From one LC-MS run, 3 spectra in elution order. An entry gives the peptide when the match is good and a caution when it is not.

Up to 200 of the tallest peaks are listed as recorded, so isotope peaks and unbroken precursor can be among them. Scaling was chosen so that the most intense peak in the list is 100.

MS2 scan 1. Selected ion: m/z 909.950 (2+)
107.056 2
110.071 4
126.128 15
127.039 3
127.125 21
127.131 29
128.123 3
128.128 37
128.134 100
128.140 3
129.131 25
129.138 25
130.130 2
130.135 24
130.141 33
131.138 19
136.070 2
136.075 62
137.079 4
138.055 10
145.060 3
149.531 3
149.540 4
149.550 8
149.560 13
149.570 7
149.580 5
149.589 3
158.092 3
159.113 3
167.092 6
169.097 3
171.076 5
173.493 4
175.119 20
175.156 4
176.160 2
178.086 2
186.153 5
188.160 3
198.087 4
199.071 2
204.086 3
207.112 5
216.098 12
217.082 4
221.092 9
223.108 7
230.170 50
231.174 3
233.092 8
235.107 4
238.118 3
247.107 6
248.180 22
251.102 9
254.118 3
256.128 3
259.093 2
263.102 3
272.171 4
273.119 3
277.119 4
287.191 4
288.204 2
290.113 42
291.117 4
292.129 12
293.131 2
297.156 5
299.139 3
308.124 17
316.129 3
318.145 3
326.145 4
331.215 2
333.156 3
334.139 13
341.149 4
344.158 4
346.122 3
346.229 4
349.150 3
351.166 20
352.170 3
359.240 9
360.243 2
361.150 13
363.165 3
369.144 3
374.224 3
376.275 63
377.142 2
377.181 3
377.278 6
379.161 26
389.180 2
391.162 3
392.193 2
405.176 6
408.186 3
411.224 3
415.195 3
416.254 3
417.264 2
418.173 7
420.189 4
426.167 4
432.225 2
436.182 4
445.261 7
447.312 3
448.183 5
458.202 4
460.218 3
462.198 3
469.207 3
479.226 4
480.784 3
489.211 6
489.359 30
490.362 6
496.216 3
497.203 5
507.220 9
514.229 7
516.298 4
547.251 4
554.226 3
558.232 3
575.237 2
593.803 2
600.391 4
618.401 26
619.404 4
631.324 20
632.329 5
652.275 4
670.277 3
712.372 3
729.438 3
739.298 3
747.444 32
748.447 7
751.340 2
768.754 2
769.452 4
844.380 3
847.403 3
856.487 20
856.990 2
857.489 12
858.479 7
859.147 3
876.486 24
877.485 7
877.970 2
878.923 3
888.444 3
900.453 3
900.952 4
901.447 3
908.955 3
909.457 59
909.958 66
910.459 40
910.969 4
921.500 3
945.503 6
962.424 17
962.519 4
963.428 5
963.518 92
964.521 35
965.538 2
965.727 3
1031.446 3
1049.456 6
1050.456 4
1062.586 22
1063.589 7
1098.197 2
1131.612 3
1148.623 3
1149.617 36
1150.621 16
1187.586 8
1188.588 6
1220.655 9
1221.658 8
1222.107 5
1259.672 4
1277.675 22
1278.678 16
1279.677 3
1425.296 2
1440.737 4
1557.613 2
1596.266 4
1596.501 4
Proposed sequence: YSGAYGASVSEEELK(+229.16)
Certainty: 0.99
Explained intensity: 62% | Observed mass: 1817.885 Da | Order taken from the database: Y1-S2
Annotation: 376.275 y1, 489.359 y2, 618.401 y3, 747.444 y4, 876.486 y5, 963.518 y6, 1062.586 y7, 1149.617 y8, 1220.655 y9, 1277.675 y10, 1440.737 y11, 251.102 b2, 308.124 b3, 379.161 b4, 670.277 b7, 600.391 y3-H2O, 729.438 y4-H2O, 858.479 y5-H2O, 945.503 y6-H2O, 1131.612 y8-H2O, 1259.672 y10-H2O, 233.092 b2-H2O, 290.113 b3-H2O, 361.150 b4-H2O, 652.275 b7-H2O, 739.298 b8-H2O, 223.108 a2, 351.166 a4, 900.952 p-H2O 2+, 145.060 internal SG, 198.087 internal SGA-H2O, 199.071 internal SE-H2O, 207.112 internal AY-CO, 216.098 internal SGA, 217.082 internal SE, 221.092 internal YG, 235.107 internal AY, 259.093 internal EE, 292.129 internal GAY, 346.122 internal SEE, 349.150 internal GAYG, 363.165 internal AYGA, 136.075 immonium Y, 230.170 whole tag, 126.128 reporter ion, 127.125 reporter ion, 127.131 reporter ion, 128.123 reporter ion, 128.128 reporter ion, 128.134 reporter ion, 128.140 reporter ion, 129.131 reporter ion, 129.138 reporter ion, 130.130 reporter ion, 130.135 reporter ion, 130.141 reporter ion, 131.138 reporter ion, 137.079 immonium Y M+1, 231.174 whole tag M+1, 291.117 b3-H2O M+1, 293.131 internal GAY M+1, 352.170 a4 M+1, 377.278 y1 M+1, 490.362 y2 M+1, 619.404 y3 M+1, 748.447 y4 M+1, 877.485 y5 M+1, 901.447 p-H2O 2+ M+1, 964.521 y6 M+1, 1063.589 y7 M+1, 1150.621 y8 M+1, 1221.658 y9 M+1, 1278.678 y10 M+1, 1279.677 y10 M+2

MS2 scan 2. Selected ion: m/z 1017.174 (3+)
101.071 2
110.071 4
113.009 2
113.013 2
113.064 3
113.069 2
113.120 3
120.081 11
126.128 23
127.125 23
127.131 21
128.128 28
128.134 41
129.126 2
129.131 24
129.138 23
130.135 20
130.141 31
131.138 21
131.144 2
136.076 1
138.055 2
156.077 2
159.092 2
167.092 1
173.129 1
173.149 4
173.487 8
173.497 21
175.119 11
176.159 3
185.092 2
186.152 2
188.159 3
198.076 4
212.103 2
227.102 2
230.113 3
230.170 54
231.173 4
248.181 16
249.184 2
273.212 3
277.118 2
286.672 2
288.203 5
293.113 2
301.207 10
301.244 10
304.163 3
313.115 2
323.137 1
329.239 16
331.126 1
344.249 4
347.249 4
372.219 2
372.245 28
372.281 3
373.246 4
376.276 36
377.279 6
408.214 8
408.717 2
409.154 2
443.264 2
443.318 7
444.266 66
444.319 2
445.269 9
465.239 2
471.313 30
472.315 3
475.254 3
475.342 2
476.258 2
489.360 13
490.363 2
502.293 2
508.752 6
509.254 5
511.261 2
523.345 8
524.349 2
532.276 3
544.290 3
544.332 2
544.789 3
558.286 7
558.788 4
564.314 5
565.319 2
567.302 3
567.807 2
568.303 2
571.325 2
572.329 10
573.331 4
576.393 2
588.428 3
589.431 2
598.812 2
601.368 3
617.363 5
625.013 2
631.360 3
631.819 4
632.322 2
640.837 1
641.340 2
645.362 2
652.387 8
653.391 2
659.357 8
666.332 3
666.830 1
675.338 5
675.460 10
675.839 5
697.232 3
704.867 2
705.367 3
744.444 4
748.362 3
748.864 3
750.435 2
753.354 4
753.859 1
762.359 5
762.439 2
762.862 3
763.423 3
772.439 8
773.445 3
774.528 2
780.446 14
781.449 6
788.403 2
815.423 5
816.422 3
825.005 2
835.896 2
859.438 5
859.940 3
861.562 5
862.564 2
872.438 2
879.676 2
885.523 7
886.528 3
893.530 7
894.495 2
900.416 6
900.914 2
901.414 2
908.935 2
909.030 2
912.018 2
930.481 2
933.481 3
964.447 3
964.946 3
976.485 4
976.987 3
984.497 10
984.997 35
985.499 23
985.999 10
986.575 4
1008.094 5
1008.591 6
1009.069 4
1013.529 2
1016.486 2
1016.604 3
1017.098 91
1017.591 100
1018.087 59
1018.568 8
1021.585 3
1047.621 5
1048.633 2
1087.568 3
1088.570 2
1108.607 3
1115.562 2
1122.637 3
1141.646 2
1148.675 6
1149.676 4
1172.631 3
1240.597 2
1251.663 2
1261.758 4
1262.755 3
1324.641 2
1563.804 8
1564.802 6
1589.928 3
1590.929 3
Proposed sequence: (+229.16)-RADGANS(+27.99)NVFSM(+15.99)FEQTQIQEFK(+229.16)
Certainty: 0.20
Next best: (+229.16)-RADGANSNVFS(+27.99)M(+15.99)FEQTQIQEFK(+229.16) - 0.20; something unlisted - 0.60
The doubt is over which residue is modified.
Observed mass: 3048.500 Da
Annotation, taking the likeliest candidate: 376.276 y1, 523.345 y2, 652.387 y3, 780.446 y4, 893.530 y5, 1021.585 y6, 1122.637 y7, 286.672 b3 2+, 465.239 b7 2+, 762.359 b12 2+, 835.896 b13 2+, 900.416 b14 2+, 964.447 b15 2+, 762.439 y4-H2O, 763.423 y4-NH3, 502.293 y6-H2O 2+, 753.354 b12-H2O 2+, 101.071 immonium Q, 120.081 immonium F, 230.170 whole tag, 126.128 reporter ion, 127.125 reporter ion, 127.131 reporter ion, 128.128 reporter ion, 128.134 reporter ion, 129.126 reporter ion, 129.131 reporter ion, 129.138 reporter ion, 130.135 reporter ion, 130.141 reporter ion, 131.138 reporter ion, 131.144 reporter ion, 231.173 whole tag M+1, 377.279 y1 M+1, 524.349 y2 M+1, 653.391 y3 M+1, 753.859 b12-H2O 2+ M+1, 762.862 b12 2+ M+1, 781.449 y4 M+1, 900.914 b14 2+ M+1, 901.414 b14 2+ M+2, 964.946 b15 2+ M+1

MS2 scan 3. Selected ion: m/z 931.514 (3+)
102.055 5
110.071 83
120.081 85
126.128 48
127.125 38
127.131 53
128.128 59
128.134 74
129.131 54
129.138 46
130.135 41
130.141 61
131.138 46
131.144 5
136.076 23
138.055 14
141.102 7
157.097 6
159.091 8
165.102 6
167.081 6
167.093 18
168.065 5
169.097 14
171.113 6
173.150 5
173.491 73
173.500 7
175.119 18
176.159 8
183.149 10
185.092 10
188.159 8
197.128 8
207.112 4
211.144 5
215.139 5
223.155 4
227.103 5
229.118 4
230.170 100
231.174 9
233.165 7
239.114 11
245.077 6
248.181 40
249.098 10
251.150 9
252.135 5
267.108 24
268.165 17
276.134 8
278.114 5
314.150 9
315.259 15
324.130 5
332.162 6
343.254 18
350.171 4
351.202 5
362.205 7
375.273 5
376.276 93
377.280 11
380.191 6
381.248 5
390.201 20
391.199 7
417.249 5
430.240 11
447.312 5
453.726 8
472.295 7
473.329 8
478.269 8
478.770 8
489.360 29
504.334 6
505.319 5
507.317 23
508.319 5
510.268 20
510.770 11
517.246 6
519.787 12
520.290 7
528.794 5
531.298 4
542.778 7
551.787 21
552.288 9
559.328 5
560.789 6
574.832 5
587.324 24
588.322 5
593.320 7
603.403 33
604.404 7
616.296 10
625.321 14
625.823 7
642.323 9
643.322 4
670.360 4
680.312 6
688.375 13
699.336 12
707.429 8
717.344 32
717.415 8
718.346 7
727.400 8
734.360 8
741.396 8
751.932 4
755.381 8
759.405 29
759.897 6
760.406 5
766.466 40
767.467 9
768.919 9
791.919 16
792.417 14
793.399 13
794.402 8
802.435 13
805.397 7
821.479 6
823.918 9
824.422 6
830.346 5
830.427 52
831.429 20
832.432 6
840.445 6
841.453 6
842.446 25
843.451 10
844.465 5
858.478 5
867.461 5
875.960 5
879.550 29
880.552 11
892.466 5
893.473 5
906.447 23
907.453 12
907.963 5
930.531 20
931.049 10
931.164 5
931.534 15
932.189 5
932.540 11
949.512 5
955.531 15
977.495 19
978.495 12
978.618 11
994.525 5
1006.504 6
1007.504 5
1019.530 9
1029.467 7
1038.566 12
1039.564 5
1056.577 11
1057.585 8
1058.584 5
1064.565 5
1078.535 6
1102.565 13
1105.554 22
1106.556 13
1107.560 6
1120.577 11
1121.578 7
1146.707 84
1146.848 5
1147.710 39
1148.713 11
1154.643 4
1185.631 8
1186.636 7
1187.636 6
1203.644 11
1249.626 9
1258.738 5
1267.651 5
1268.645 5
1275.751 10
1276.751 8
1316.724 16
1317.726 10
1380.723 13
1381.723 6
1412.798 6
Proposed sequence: (+229.16)-IEDM(+15.99)AMLTHLNEPAVLYNLK(+229.16) picked at isotope +3
Certainty: 0.90
Explained intensity: 45% | Observed mass: 2791.520 Da (M+3 peak) | Order taken from the database: M6-N11, P13-A14
Annotation: 376.276 y1, 489.360 y2, 603.403 y3, 766.466 y4, 879.550 y5, 978.618 y6, 1146.707 y8, 1275.751 y9, 343.254 b1, 472.295 b2, 587.324 b3, 734.360 b4, 805.397 b5, 906.447 b14 2+, 670.360 b4-CH4SO, 741.396 b5-CH4SO, 315.259 a1, 559.328 a3, 268.165 internal PAV, 381.248 internal PAVL, 391.199 internal LYN, 102.055 immonium E, 110.071 immonium H, 136.076 immonium Y, 230.170 whole tag, 126.128 reporter ion, 127.125 reporter ion, 127.131 reporter ion, 128.128 reporter ion, 128.134 reporter ion, 129.131 reporter ion, 129.138 reporter ion, 130.135 reporter ion, 130.141 reporter ion, 131.138 reporter ion, 131.144 reporter ion, 231.174 whole tag M+1, 377.280 y1 M+1, 588.322 b3 M+1, 604.404 y3 M+1, 767.467 y4 M+1, 880.552 y5 M+1, 1147.710 y8 M+1, 1148.713 y8 M+2, 1276.751 y9 M+1

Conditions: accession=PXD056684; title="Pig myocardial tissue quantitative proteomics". The analysed material came from Sus scrofa domesticus. Sample details: strain: Large White; material: myocardial tissue. Enzymatic digestion was performed using trypsin. These are HCD spectra acquired on Orbitrap Fusion.